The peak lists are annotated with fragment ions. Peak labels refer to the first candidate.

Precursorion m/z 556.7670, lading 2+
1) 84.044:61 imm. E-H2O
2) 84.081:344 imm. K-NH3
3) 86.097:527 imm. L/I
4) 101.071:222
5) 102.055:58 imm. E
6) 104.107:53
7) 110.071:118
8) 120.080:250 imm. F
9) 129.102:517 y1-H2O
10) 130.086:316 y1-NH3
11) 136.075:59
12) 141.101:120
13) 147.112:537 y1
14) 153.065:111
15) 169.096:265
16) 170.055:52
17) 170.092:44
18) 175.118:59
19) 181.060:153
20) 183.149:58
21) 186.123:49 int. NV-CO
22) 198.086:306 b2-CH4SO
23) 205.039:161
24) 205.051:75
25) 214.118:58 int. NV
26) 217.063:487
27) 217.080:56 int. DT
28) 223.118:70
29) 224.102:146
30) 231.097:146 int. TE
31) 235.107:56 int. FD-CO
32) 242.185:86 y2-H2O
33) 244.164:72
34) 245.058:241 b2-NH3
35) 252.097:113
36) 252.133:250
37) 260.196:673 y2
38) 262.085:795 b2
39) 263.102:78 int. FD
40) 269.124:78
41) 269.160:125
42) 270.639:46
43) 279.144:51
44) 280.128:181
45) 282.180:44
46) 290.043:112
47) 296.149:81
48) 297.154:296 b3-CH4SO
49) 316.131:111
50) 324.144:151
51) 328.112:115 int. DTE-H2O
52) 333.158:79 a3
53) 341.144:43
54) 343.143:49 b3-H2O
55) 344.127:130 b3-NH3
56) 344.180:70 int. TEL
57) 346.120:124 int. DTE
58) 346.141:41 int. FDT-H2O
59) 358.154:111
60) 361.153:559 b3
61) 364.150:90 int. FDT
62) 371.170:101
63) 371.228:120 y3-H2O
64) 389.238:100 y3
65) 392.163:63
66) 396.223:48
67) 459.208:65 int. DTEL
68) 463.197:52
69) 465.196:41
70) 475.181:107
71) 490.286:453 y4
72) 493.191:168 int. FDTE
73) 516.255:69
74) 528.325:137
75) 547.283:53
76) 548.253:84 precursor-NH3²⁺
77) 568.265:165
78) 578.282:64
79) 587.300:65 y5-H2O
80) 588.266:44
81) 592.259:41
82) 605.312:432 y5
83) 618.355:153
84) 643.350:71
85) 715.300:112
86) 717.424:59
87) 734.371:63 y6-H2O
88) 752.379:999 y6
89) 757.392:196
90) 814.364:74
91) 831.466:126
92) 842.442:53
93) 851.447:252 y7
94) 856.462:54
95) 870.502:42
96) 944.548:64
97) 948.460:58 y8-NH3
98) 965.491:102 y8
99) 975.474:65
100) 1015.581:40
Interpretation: M[+15.9949]NVFDTELK [very high]
Modifications: oxidation on M1
Molecular formula: C48H77N11O17S
Monoisotopic mass: 1111.5220 Da
Matched intensity: 62%
Bonds covered: 8 of 8
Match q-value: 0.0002
Organism: Mus musculus
Precursor neutral mass: 1111.519 Da
Residues the ladder does not order: none
Looks chimeric with: HWPFM[+15.9949]VVNDAGRPK, charge 3, m/z 557.28; its peaks: y2 244.164, b2 324.144, y5 528.325, b4 568.265, y6 643.350, b5 715.300, y7 757.392, b6 814.364, y8 856.462

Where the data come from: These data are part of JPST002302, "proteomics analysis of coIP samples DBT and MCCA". Sample origin: Mus musculus. The sample: treatment: anti-DBT antibody pull-down. Enzyme used for proteolysis: trypsin. The instrument in this experiment was Q Exactive; ions were fragmented by HCD.